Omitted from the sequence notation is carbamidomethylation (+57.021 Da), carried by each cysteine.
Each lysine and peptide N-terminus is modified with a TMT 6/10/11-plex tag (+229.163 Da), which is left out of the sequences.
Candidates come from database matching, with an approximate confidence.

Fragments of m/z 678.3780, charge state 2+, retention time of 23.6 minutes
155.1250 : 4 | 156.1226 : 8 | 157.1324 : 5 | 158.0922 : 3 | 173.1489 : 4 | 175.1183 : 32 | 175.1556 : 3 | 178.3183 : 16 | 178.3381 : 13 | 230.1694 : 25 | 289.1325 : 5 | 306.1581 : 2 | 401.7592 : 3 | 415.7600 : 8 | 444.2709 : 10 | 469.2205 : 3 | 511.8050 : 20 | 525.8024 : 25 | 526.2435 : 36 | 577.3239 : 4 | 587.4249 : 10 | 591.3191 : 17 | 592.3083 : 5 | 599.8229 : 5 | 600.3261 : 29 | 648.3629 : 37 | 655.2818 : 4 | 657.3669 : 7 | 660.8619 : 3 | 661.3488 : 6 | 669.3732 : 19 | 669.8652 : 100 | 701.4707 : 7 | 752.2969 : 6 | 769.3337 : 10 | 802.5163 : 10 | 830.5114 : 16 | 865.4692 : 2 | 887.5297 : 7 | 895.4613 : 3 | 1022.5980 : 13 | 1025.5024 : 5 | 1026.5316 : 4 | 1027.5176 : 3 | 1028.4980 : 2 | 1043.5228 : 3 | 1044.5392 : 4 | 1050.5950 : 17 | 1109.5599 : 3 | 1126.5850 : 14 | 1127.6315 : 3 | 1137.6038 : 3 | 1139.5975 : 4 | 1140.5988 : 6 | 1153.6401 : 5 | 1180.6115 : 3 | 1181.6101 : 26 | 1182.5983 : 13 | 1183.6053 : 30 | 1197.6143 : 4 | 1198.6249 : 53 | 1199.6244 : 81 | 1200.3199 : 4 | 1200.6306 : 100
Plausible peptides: {"KNEGYMR": "99%"}
Elemental formula: C53[13C]8H100N14[15N]2O16S; Share of listed intensity explained: 40%; Bonds covered: 6 of 6; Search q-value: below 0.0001; Precursor neutral mass: 1354.741 Da
Explained peaks:
| m/z | ion |
|---|---|
| 158.0922 | y(1)-NH3 |
| 175.1183 | y(1) |
| 230.1694 | cleaved tag |
| 289.1325 | y(2)-NH3 |
| 306.1581 | y(2) |
| 444.2709 | b(4)++ |
| 469.2205 | y(3) |
| 525.8024 | b(5)++ |
| 526.2435 | y(4) |
| 587.4249 | b(1) |
| 591.3191 | b(6)++ |
| 655.2818 | y(5) |
| 669.3732 | precursor-H2O++ |
| 669.8652 | precursor-NH3++ |
| 701.4707 | b(2) |
| 752.2969 | y(6)-NH3 |
| 769.3337 | y(6) |
| 802.5163 | a(3) |
| 830.5114 | b(3) |
| 887.5297 | b(4) |
| 1022.5980 | a(5) |
| 1050.5950 | b(5) |

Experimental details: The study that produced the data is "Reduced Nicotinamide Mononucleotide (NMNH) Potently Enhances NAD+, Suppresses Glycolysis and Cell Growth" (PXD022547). The sample analysed here came from Homo sapiens. Experimental condition: material: cultured cells. Peptides were generated by digestion with trypsin. Which instrument and fragmentation? Orbitrap Fusion Lumos and HCD.